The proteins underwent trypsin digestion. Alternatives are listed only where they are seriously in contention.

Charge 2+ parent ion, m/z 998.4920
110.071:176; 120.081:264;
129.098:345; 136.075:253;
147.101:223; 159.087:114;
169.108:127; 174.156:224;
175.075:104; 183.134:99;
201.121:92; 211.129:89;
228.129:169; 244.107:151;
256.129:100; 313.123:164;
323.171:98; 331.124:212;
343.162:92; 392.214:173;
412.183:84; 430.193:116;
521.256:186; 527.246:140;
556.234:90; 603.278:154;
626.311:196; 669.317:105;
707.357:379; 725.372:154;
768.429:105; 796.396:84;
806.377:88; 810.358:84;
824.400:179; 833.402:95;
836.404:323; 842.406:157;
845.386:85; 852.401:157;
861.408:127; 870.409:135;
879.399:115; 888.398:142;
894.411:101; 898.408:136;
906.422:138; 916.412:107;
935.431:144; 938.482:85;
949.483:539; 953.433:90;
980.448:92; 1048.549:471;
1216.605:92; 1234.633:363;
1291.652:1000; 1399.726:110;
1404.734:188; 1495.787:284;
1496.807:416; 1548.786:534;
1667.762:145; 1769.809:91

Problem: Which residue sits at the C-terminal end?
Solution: Lysine (K).

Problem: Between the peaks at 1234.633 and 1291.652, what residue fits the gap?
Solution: The residue mass of glycine (G) is 57.021, which matches the gap of 57.019.

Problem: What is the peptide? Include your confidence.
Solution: SSSSVGSLGWVLESVESGTK
Confidence in the match: 0.90

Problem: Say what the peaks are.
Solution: 331.12 -> b4-H2O; 392.21 -> y4; 430.19 -> b5-H2O; 521.26 -> y5; 707.36 -> y7; 836.40 -> y8; 949.48 -> y9; 1048.55 -> y10; 1234.63 -> y11; 1291.65 -> y12; 1404.73 -> y13; 1548.79 -> y15

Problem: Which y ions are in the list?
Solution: y4, y5, y7, y8, y9, y10, y11, y12, y13 and y15.

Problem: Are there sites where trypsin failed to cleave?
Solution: Zero missed sites.

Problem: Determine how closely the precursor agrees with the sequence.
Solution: The computed m/z is 998.4971; the error is therefore -5.1 ppm.

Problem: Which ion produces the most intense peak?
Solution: The ion observed at m/z 1291.652 is y12. It represents the last 12 residues (GWVLESVESGTK), charge 1+.